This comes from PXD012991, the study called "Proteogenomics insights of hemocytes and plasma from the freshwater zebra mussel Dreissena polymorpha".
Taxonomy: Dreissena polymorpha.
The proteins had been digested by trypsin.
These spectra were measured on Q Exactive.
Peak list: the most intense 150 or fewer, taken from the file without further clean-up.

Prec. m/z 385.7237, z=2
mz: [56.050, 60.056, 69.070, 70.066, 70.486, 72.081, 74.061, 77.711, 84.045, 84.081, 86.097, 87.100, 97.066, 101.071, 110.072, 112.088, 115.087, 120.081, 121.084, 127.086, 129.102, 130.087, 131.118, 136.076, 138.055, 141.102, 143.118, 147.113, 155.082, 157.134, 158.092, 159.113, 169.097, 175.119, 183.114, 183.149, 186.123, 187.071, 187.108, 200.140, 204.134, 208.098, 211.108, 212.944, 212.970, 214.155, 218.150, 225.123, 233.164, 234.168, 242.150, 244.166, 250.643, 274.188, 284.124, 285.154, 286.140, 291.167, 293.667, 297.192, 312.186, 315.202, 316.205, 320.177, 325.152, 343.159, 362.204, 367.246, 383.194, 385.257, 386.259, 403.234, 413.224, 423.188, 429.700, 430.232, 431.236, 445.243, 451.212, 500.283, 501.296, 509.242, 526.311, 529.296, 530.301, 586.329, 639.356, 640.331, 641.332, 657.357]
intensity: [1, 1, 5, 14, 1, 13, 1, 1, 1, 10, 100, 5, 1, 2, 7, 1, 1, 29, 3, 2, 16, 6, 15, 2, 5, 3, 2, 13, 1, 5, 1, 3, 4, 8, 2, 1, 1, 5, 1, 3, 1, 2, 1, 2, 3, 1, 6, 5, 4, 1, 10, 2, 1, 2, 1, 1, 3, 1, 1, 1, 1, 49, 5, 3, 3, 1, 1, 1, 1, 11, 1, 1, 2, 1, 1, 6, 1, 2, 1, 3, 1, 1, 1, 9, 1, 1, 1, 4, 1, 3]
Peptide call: IQVDPAK (99%)
Theoretical neutral mass: 769.4334 Da
Matched intensity: 65%
Bonds covered: 6 of 6
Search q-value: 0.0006
Neutral mass: 769.433 Da
Annotated peaks: immonium L/I 86.097; y3 315.202; y1-H2O 129.102; immonium P 70.066; immonium V 72.081; y1 147.113; immonium K-NH3 84.081; b2 242.150; y5 529.296; y1-NH3 130.087; y2 218.150; y4 430.232; b2-NH3 225.123; y3 13C 316.205; immonium L/I 13C 87.100; y6-NH3 640.331; int(PA) 169.097; y6 657.357; y6-H2O²⁺ 320.177; int(PA-CO) 141.102; y2-H2O 200.140; immonium Q 101.071; y3-H2O 297.192; y5 13C 530.301; immonium Q-NH3 84.045; a2 214.155; y6-NH3 13C 641.332; int(DPA) 284.124; int(VDPA) 383.194; y4 13C 431.236; int(QVD) 343.159